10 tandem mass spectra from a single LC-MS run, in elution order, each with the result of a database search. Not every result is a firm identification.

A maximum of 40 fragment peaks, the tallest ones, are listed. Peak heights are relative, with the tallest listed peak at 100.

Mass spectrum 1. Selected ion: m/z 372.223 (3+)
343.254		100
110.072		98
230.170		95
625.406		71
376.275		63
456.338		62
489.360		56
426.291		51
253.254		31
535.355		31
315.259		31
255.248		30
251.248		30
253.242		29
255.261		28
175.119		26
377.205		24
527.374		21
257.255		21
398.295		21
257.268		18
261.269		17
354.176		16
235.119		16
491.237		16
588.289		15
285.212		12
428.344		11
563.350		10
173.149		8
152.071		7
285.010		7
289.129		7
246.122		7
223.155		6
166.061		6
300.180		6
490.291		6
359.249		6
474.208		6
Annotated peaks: 175.119 (y1), 491.237 (y3), 246.122 (y3++), 588.289 (y4), 343.254 (b1), 456.338 (b2), 527.374 (b3), 474.208 (y3-NH3), 315.259 (a1), 428.344 (a2), 110.072 (immonium H), 230.170 (cleaved tag)
Proposed peptide: [TMT6plex]-LLAPH[Oxidation]YR (confidence 40%) / something else (confidence 60%)

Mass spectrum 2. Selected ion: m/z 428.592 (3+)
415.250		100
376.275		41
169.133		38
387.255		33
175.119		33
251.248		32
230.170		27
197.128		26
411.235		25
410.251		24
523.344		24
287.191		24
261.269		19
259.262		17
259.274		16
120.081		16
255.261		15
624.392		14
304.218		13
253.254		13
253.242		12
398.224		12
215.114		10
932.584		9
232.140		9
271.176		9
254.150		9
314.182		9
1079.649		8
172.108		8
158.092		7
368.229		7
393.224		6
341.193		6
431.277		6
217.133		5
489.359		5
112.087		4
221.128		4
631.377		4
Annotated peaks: 376.275 (y1), 523.344 (y2), 624.392 (y3), 287.191 (b1), 415.250 (b2), 398.224 (b2-NH3), 387.255 (a2), 120.081 (immonium F), 230.170 (cleaved tag)
Proposed peptide: [TMT6plex]-GQPFTFK[TMT6plex] at M+1 (confidence 98%)
Modified residues: a TMT 6/10/11-plex tag on the N-terminus and a TMT 6/10/11-plex tag on K7; Monoisotopic mass: 1281.7487 Da

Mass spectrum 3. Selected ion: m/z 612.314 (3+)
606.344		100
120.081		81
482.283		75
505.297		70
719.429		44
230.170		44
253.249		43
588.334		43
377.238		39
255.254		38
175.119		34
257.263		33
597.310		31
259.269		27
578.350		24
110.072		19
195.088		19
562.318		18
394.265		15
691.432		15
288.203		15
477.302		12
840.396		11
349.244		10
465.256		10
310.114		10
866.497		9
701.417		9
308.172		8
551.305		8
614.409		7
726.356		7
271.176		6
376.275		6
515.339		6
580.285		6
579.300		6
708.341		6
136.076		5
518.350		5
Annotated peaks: 175.119 (y1), 288.203 (y2), 482.283 (y4), 597.310 (y5), 726.356 (y6), 840.396 (y7), 377.238 (b1), 505.297 (b2), 606.344 (b3), 719.429 (b4), 866.497 (b5), 271.176 (y2-NH3), 465.256 (y4-NH3), 580.285 (y5-NH3), 708.341 (y6-H2O), 588.334 (b3-H2O), 701.417 (b4-H2O), 349.244 (a1), 477.302 (a2), 578.350 (a3), 691.432 (a4), 195.088 (int. GH), 308.172 (int. GHI), 310.114 (int. N[Deamidated]GH), 110.072 (immonium H), 120.081 (immonium F), 230.170 (cleaved tag)
Proposed peptide: [TMT6plex]-FQTLFENEN[Deamidated]GHIR (confidence 99%)
Modified residues: a TMT 6/10/11-plex tag on the N-terminus and deamidation on N9; Monoisotopic mass: 1833.9213 Da

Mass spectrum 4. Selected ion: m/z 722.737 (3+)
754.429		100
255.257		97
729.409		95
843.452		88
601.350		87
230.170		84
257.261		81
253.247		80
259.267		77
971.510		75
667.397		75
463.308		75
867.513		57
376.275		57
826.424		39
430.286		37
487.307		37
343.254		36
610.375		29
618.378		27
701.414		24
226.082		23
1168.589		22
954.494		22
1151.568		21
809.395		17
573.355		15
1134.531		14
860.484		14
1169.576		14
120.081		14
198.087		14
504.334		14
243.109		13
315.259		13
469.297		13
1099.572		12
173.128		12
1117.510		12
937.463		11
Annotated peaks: 376.275 (y1), 463.308 (y2), 610.375 (y3), 667.397 (y4), 754.429 (y5), 867.513 (y6), 343.254 (b1), 430.286 (b2), 487.307 (b3), 601.350 (b4), 729.409 (b5), 843.452 (b6), 971.510 (b7), 1099.572 (b8), 469.297 (b3-H2O), 826.424 (b6-NH3), 1168.589 (b9-H2O), 1169.576 (b9-NH3), 315.259 (a1), 573.355 (a4), 701.414 (a5), 243.109 (int. NQ), 120.081 (immonium F), 230.170 (cleaved tag)
Proposed peptide: [TMT6plex]-LSGNQNQQSILSGFSK[TMT6plex] (confidence 99%)
Modified residues: a TMT 6/10/11-plex tag on the N-terminus and a TMT 6/10/11-plex tag on K16; Monoisotopic mass: 2165.1846 Da

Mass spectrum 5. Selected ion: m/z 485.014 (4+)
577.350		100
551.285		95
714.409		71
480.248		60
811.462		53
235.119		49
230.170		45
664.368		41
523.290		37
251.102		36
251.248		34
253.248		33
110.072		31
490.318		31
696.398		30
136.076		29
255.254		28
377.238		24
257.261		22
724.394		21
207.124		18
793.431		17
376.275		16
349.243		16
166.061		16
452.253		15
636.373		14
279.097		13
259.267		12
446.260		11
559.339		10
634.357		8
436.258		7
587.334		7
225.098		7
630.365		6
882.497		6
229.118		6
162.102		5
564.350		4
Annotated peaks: 376.275 (y1), 490.318 (y2), 577.350 (y3), 714.409 (y4), 811.462 (y5), 882.497 (y6), 523.290 (y7++), 377.238 (b1), 480.248 (b2), 551.285 (b3), 664.368 (b4), 559.339 (y3-H2O), 696.398 (y4-H2O), 349.243 (a1), 452.253 (a2), 636.373 (a4), 207.124 (int. PH-CO), 225.098 (int. HS), 229.118 (int. ID), 235.119 (int. PH), 251.102 (int. DY-CO), 279.097 (int. DY), 110.072 (immonium H), 136.076 (immonium Y), 230.170 (cleaved tag)
Proposed peptide: [+229.1629]-FCALIDYAPHSNK[+229.1629] (confidence 90%)

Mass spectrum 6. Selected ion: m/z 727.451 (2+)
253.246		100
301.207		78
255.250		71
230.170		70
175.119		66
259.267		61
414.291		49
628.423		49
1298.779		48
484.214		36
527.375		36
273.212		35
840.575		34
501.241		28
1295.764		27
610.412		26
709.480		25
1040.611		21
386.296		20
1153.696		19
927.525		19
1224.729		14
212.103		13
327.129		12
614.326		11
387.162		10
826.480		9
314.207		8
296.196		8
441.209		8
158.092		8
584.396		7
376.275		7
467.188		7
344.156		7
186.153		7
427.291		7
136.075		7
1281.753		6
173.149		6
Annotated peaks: 175.119 (y1), 501.241 (y4), 614.326 (y5), 826.480 (y7), 927.525 (y8), 1040.611 (y9), 1153.696 (y10), 301.207 (b1), 414.291 (b2), 527.375 (b3), 628.423 (b4), 840.575 (b6), 158.092 (y1-NH3), 387.162 (y3-NH3), 484.214 (y4-NH3), 610.412 (b4-H2O), 709.480 (b5-H2O), 273.212 (a1), 386.296 (a2), 212.103 (int. PN), 296.196 (int. LTV-H2O), 314.207 (int. LTV), 327.129 (int. PND), 427.291 (int. ILTV), 230.170 (cleaved tag)
Proposed peptide: [TMT6plex]-AILTVLLPNDR (confidence 75%) / something else (confidence 25%)

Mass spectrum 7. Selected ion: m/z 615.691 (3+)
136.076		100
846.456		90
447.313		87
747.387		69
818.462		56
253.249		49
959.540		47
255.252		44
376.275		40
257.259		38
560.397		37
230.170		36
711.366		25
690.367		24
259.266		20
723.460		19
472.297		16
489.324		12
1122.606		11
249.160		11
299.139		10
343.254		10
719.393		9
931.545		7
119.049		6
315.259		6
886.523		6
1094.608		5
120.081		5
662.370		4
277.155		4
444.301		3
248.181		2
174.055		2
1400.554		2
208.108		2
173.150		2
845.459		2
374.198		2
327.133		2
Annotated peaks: 376.275 (y1), 447.313 (y2), 560.397 (y3), 723.460 (y4), 886.523 (y5), 343.254 (b1), 472.297 (b2), 690.367 (b3), 747.387 (b4), 846.456 (b5), 959.540 (b6), 1122.606 (b7), 315.259 (a1), 444.301 (a2), 662.370 (a3), 719.393 (a4), 818.462 (a5), 931.545 (a6), 1094.608 (a7), 249.160 (int. LY-CO), 277.155 (int. LY), 299.139 (int. YY-CO), 327.133 (int. YY), 136.076 (immonium Y), 230.170 (cleaved tag)
Proposed peptide: [TMT6plex]-LEW[Dioxidation]GVLYYIAK[TMT6plex] (confidence 90%)
Modified residues: a TMT 6/10/11-plex tag on the N-terminus, dioxidation on W3 and a TMT 6/10/11-plex tag on K11; Monoisotopic mass: 1844.0490 Da

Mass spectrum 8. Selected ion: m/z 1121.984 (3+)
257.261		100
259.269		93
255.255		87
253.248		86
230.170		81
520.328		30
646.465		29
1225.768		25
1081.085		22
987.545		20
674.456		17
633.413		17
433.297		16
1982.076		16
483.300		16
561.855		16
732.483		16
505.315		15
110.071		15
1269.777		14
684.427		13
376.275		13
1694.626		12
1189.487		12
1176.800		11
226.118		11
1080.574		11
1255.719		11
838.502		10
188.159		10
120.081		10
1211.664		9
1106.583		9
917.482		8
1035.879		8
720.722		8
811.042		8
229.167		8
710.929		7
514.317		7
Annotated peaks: 376.275 (y1), 433.297 (y2), 520.328 (y3), 633.413 (y4), 732.483 (y5), 1982.076 (y16), 674.456 (b2), 505.315 (b5++), 561.855 (b6++), 1269.777 (b7), 987.545 (b13++), 1080.574 (b15++), 646.465 (a2), 110.071 (immonium H), 120.081 (immonium F), 230.170 (cleaved tag)
Proposed peptide: [TMT6plex]-SK[TMT6plex]PHTIFLPQQTDADFILVVLSGK[TMT6plex] with a sodium ion in place of a proton (+21.982 Da); the site is not settled (confidence 90%)

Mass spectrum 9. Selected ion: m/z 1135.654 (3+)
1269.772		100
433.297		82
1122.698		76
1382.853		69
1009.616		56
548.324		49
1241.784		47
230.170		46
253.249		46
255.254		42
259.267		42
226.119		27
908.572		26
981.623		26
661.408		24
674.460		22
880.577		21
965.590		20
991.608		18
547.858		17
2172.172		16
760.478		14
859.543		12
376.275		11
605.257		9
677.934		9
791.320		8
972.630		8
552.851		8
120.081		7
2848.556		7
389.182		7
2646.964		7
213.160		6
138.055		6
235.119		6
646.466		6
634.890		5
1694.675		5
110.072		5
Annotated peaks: 376.275 (y1), 433.297 (y2), 548.324 (y3), 661.408 (y4), 760.478 (y5), 859.543 (y6), 972.630 (y7), 674.460 (b2), 908.572 (b4), 1009.616 (b5), 1122.698 (b6), 1269.772 (b7), 1382.853 (b8), 991.608 (b5-H2O), 552.851 (b6-H2O++), 646.466 (a2), 880.577 (a4), 981.623 (a5), 1241.784 (a7), 213.160 (int. LV), 226.119 (int. PQ), 235.119 (int. PH), 389.182 (int. PQY), 605.257 (int. PQYTD), 110.072 (immonium H), 120.081 (immonium F), 230.170 (cleaved tag)
Proposed peptide: [TMT6plex]-SK[TMT6plex]PHTLFLPQYTDADFILVVLN[Deamidated]GK[TMT6plex] (confidence 99%)
Modified residues: a TMT 6/10/11-plex tag on the N-terminus, a TMT 6/10/11-plex tag on K2, deamidation on N22 and a TMT 6/10/11-plex tag on K24; Monoisotopic mass: 3403.9364 Da

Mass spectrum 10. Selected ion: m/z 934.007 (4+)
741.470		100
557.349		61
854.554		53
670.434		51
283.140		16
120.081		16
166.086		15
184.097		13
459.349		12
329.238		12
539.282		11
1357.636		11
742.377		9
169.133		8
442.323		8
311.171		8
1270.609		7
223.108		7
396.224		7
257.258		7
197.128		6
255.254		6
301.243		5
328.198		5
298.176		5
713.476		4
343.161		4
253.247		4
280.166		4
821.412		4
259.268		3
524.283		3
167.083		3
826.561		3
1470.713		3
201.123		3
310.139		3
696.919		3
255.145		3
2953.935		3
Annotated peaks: 166.086 (y1), 223.108 (y2), 310.139 (y3), 329.238 (b1), 442.323 (b2), 557.349 (b3), 670.434 (b4), 741.470 (b5), 854.554 (b6), 301.243 (a1), 713.476 (a5), 826.561 (a6), 169.133 (int. PV-CO), 197.128 (int. PV), 201.123 (int. LS), 283.140 (int. PGQ), 311.171 (int. PVN), 396.224 (int. PGQL), 524.283 (int. PGQLQ), 120.081 (immonium F)
Proposed peptide: [TMT6plex]-VLDLAIPVNRPGQLQSFLLSGNQNQQSYLSGF (confidence 90%)
Modified residues: a TMT 6/10/11-plex tag on the N-terminus; Monoisotopic mass: 3731.9838 Da

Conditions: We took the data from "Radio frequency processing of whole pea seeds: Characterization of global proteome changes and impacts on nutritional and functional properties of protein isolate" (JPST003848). Organism: Lathyrus oleraceus subsp. oleraceus. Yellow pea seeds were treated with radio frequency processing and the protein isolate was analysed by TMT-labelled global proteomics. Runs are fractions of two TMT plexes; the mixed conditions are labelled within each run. Recorded for this sample: material: seed protein isolate. Digested with trypsin. Acquired on Q Exactive.